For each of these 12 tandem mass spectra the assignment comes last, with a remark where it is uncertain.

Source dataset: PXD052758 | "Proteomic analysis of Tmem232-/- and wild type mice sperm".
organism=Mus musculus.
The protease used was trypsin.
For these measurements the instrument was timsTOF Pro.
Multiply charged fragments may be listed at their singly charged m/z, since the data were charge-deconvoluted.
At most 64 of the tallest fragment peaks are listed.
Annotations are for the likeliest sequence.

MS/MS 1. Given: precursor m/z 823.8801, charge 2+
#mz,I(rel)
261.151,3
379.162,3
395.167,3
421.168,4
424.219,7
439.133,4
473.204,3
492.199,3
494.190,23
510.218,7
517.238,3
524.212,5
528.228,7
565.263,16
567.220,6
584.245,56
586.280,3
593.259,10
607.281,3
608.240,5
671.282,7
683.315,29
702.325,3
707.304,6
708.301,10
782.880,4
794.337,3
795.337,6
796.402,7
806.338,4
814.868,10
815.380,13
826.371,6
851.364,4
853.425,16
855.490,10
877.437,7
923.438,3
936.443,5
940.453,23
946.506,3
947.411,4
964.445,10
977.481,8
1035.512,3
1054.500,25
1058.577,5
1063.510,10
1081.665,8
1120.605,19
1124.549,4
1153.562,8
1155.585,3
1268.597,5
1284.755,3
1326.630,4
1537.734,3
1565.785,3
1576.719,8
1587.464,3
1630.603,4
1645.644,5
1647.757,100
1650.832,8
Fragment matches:
y(2)+ +NK 261.151
y(3)+ +Y 424.219
y(4)+ +C[+57.0215] 584.245
y(5)+ +V 683.315
y(6)+ +L 796.402
y(7)+ +G 853.425
y(8)+ +S 940.453
y(9)+ +N 1054.500
y(10)+ +V 1153.562
y(11)+ +D 1268.597
b(3)+ +VKC[+47.9847] 379.162
b(4)+ +D 494.190
b(5)+ +V 593.259
b(6)+ +N 707.304
b(7)+ +S 794.337
b(8)+ +G 851.364
b(9)+ +L 964.445
b(10)+ +V 1063.510
y(4)-NH3+ 567.220
y(8)-NH3+ 923.438
b(9)-NH3+ 947.411
a(5)+ 565.263
a(9)+ 936.443
a(10)+ 1035.512
precursor-H2O++ 814.868
precursor-NH3++ 815.380
Leading candidate: VKC[+47.9847]DVNSGLVC[+57.0215]YNK
How sure: high
PTMs: trioxidation on C3 and carbamidomethylation on C11; Bonds covered: 10 of 13; Protein's organism: Mus musculus

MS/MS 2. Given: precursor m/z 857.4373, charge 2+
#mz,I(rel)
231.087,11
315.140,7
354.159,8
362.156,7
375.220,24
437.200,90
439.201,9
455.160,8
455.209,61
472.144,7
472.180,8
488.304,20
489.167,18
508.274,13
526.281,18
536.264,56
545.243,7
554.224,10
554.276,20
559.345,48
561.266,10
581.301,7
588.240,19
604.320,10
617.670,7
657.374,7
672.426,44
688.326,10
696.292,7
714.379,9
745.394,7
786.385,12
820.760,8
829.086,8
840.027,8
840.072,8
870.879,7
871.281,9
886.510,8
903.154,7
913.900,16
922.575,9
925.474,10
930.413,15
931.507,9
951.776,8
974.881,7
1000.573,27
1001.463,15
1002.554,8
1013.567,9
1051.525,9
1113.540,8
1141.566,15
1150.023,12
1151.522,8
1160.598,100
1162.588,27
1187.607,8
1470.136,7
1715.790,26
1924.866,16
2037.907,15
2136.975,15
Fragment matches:
y(3)+ +LDK 375.220
y(4)+ +L 488.304
y(5)+ +A 559.345
y(6)+ +L 672.426
y(8)+ +DV 886.510
y(9)+ +N 1000.573
y(10)+ +C[+57.0215] 1160.598
y(13)++ +ETV 745.394
b(3)+ +[-18.0106]-ELE 354.159
b(4)+ +T 455.209
b(5)+ +V 554.276
b(4)-H2O+ 437.200
b(5)-H2O+ 536.264
b(6)-H2O+ 696.292
a(5)+ 526.281
Leading candidate: [-18.0106]-ELETVC[+57.0215]NDVLALLDK
How sure: moderate

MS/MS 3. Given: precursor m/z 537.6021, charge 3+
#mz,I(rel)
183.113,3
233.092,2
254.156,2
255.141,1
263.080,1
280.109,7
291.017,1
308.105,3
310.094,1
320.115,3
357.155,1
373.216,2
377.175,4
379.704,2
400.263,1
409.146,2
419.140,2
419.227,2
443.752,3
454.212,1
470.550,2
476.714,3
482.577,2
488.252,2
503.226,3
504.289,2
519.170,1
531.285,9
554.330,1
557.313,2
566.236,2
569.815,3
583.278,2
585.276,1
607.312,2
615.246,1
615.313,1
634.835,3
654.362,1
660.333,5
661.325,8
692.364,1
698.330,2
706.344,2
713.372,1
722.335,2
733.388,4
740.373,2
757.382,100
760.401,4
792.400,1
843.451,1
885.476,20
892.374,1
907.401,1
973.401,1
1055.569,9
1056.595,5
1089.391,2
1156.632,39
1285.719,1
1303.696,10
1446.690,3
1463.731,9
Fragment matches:
y(4)+ 531.285
y(5)+ +E 660.333
y(6)+ +P 757.382
y(7)+ +K 885.476
y(9)+ +GL 1055.569
y(10)+ +T 1156.632
y(11)+ +F 1303.696
y(12)+ +C[+57.0215] 1463.731
b(2)+ +FC[+57.0215] 308.105
y(10)-H2O++ 569.815
y(12)-NH3+ 1446.690
a(2)+ 280.109
internal-FTGL 419.227
Leading candidate: FC[+57.0215]FTGLKPEQVER
How sure: very high
PTMs: carbamidomethylation on C2; Bonds covered: 8 of 12; Protein's organism: Mus musculus

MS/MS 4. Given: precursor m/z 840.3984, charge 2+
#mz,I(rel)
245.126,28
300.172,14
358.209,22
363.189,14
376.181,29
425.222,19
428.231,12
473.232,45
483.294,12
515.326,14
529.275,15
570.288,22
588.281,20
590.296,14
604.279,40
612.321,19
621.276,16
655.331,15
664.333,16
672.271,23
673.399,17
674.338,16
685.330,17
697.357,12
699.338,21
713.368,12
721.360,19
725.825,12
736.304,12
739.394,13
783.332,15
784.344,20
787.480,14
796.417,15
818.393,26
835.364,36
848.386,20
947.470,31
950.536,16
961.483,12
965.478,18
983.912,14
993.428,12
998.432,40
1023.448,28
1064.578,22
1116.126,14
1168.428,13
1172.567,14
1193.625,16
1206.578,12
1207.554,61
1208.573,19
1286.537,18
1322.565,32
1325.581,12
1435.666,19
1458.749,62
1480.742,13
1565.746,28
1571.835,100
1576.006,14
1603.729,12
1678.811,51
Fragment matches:
y(3)+ +MFK 425.222
y(4)+ +Y 588.281
y(6)+ +MV 818.393
y(9)+ +PEY 1207.554
y(9)++ 604.279
y(10)+ +D 1322.565
y(11)+ +I 1435.666
b(2)+ +PF 245.126
b(3)+ +I 358.209
b(4)+ +D 473.232
b(5)+ +P 570.288
b(6)+ +E 699.338
b(8)+ +YM 993.428
internal-PEYMVY 783.332
Leading candidate: PFIDPEYMVYMFK
How sure: very high
PTMs: none; Bonds covered: 9 of 12; Protein's organism: Mus musculus

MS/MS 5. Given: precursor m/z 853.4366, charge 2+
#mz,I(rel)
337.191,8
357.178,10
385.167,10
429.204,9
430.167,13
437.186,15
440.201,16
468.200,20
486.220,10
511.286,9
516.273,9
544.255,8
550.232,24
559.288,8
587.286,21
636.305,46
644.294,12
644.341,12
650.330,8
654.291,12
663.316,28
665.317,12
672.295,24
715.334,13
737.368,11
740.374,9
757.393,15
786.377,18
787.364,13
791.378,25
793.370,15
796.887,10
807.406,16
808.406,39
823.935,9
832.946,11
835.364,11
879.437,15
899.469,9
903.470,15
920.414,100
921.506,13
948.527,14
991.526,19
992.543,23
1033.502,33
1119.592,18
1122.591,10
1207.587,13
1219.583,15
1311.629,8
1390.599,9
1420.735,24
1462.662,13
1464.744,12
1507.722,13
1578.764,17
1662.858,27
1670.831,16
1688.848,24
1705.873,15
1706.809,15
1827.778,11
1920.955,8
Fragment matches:
y(5)+ 636.305
y(6)+ +K[+43.0058] 807.406
y(8)+ +AL 991.526
y(9)+ +Q 1119.592
y(13)++ 796.887
b(5)+ 587.286
b(6)+ +Q 715.334
b(7)+ +A 786.377
b(8)+ +L 899.469
y(7)-NH3+ 903.470
a(5)+ 559.288
Leading candidate: LEVNMQALK[+43.0058]GQFER
How sure: low

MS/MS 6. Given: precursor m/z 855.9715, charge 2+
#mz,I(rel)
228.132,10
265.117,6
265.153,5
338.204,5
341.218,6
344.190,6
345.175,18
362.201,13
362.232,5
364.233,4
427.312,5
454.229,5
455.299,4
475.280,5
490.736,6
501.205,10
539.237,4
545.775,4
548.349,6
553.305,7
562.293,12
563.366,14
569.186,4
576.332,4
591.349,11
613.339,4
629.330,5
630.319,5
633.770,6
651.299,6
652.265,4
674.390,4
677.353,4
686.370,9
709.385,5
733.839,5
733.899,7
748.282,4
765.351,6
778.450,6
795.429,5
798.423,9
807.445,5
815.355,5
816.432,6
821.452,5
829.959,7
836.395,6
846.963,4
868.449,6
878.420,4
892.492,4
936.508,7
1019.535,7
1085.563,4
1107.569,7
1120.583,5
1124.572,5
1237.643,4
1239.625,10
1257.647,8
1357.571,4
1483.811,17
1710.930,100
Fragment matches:
y(3)+ +NTK 362.201
y(4)+ +I 475.280
y(9)+ 1019.535
y(10)+ +T 1120.583
y(11)+ +H 1257.647
y(11)++ 629.330
y(13)+ +LL 1483.811
b(2)+ +VQ 228.132
b(3)+ +L 341.218
b(7)+ 821.452
b(10)++ +NTS 562.293
y(3)-H2O+ 344.190
y(3)-NH3+ 345.175
y(11)-H2O+ 1239.625
y(12)-NH3++ 677.353
y(13)-NH3++ 733.899
b(6)-H2O+ 674.390
precursor-H2O++ 846.963
precursor+ 1710.930
internal-LLH 364.233
Leading candidate: VQLLHTQ[+0.9840]NTSLINTK
How sure: moderate
Other candidates: VQLLHTQN[+0.9840]TSLINTK (very low)
Localization is not certain.

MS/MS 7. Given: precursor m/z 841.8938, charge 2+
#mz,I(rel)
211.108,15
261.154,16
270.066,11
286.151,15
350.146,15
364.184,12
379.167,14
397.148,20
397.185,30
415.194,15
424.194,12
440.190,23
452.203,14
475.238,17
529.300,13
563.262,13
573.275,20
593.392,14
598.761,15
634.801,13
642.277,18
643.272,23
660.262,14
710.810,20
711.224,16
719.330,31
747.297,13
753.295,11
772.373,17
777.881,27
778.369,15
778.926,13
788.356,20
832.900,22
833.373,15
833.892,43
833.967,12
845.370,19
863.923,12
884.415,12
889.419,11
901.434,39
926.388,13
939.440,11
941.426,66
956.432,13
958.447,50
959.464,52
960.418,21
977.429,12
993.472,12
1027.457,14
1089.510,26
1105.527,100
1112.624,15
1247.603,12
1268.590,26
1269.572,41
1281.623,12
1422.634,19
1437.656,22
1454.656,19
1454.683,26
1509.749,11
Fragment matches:
y(2)+ +NK 261.154
y(6)+ 788.356
y(7)+ +L 901.434
y(8)+ +G 958.447
y(9)+ +F 1105.527
y(10)+ +Y 1268.590
y(10)++ 634.801
y(11)+ +W 1454.683
b(3)+ +EVW 415.194
b(11)+ 1422.634
y(5)-H2O+ 642.277
y(5)-NH3+ 643.272
y(7)-NH3+ 884.415
y(8)-NH3+ 941.426
y(11)-NH3+ 1437.656
y(11)-NH3++ 719.330
b(2)-H2O+ 211.108
b(3)-H2O+ 397.185
precursor-H2O++ 832.900
precursor-NH3++ 833.373
Leading candidate: EVWYFGLQYVDNK and a sodium ion in place of a proton (+21.982 Da), position not fixed by the fragments
How sure: high
Protein's organism: Mus musculus

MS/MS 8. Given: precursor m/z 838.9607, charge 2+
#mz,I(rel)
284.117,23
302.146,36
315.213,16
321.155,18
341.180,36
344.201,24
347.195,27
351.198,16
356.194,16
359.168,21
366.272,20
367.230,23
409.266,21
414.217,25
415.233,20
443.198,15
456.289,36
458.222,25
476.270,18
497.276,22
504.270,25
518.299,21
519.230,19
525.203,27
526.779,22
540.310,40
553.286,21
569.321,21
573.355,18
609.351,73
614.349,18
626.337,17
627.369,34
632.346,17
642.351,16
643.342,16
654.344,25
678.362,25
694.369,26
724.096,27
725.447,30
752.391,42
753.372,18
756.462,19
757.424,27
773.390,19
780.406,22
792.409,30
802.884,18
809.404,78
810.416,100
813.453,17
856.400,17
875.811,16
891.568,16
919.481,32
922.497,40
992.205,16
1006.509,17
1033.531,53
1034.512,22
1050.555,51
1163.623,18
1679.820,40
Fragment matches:
y(3)+ +TVH 356.194
y(5)+ +AL 540.310
y(7)+ +PD 752.391
y(8)+ +G 809.404
y(9)+ +L 922.497
y(10)+ +Q 1050.555
y(11)+ +L 1163.623
b(6)+ 627.369
y(10)-NH3+ 1033.531
b(6)-H2O+ 609.351
internal-DTLQ 458.222
Leading candidate: ALLDTLQLGPDALTVH
How sure: high
PTMs: none; Bonds covered: 7 of 15; Protein's organism: Mus musculus

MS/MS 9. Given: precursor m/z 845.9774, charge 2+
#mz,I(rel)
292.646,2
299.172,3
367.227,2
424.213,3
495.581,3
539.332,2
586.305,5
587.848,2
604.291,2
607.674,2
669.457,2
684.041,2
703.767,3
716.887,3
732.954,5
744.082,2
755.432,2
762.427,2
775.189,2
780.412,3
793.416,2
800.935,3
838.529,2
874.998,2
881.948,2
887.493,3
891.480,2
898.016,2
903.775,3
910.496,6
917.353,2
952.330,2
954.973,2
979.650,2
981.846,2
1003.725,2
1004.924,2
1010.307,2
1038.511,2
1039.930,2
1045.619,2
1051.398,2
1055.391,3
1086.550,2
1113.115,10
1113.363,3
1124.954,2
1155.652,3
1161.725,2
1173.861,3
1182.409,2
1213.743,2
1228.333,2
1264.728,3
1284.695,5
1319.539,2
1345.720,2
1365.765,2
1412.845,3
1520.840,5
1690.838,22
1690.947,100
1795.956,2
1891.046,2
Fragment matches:
y(14)+ 1520.840
Leading candidate: VAETIFIKVTRSGGGR
How sure: very low
Other candidates: AVQQPDGLAVLGIFLK with a sodium ion in place of a proton (+21.982 Da); the site is not settled (very low); SARQSVLRYSTLPGR (very low)
The evidence is split between these peptides.

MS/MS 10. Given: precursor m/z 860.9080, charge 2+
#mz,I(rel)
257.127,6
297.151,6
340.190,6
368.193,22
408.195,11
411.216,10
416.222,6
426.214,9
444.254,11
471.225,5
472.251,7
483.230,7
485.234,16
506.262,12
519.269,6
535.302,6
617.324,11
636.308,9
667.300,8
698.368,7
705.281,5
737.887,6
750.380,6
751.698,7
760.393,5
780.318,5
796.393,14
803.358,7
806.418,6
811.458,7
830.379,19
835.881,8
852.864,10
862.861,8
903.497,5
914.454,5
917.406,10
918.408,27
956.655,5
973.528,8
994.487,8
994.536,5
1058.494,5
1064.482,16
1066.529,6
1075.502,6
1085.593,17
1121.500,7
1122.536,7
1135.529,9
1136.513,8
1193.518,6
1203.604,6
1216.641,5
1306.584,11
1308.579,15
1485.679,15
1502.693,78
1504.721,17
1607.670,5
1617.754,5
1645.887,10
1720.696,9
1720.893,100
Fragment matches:
y(6)+ 830.379
y(7)+ +S 917.406
y(8)+ +F 1064.482
y(9)+ +A 1135.529
y(11)+ +GN 1306.584
y(13)+ +PV 1502.693
b(5)+ 472.251
y(13)-NH3+ 1485.679
internal-PVGN 368.193
Leading candidate: AFPVGNAFSYYQSNR
How sure: very high
PTMs: none; Bonds covered: 7 of 14

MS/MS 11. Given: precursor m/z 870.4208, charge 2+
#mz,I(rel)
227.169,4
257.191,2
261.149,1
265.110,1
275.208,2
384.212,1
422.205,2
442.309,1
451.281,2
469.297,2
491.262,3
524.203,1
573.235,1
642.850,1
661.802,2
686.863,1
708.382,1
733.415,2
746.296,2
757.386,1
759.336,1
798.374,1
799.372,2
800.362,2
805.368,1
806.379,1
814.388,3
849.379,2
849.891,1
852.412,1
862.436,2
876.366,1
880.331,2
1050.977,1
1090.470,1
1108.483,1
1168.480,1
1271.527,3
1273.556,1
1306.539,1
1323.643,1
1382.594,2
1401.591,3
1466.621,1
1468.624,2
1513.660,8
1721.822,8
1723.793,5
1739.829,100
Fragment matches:
y(2)+ +KK 275.208
y(9)+ 1108.483
y(10)+ +Y 1271.527
y(12)+ +LE 1513.660
b(4)+ 469.297
b(6)+ +YT 733.415
y(9)-H2O+ 1090.470
y(11)-H2O+ 1382.594
y(13)-NH3++ 805.368
b(7)-H2O+ 852.412
precursor+ 1739.829
Leading candidate: LLLEYTDTSYEDKK with a sodium ion in place of a proton (+21.982 Da); the site is not settled
How sure: low

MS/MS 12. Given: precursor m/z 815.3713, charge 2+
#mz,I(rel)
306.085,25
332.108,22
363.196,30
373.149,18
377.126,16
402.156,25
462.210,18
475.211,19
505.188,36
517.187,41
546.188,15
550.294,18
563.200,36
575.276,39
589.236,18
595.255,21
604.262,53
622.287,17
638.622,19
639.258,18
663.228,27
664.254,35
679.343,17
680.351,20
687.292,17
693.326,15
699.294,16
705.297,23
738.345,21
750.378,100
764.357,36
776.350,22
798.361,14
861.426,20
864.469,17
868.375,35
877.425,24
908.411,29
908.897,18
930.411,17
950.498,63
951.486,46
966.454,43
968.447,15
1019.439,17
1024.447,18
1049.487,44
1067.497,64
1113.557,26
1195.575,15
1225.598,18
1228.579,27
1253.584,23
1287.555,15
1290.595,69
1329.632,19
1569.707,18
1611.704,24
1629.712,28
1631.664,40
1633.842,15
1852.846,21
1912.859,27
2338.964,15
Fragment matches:
y(5)+ 550.294
y(6)+ +E 679.343
y(7)+ +A 750.378
y(9)+ +SI 950.498
y(10)+ +Y 1113.557
y(11)+ +D 1228.579
y(12)+ +T 1329.632
b(4)+ 402.156
b(5)+ +D 517.187
b(6)-NH3+ 663.228
internal-DTD 332.108
Leading candidate: NADTDYSIAEAAFNK
How sure: very high
PTMs: none; Bonds covered: 7 of 14; Protein's organism: Escherichia coli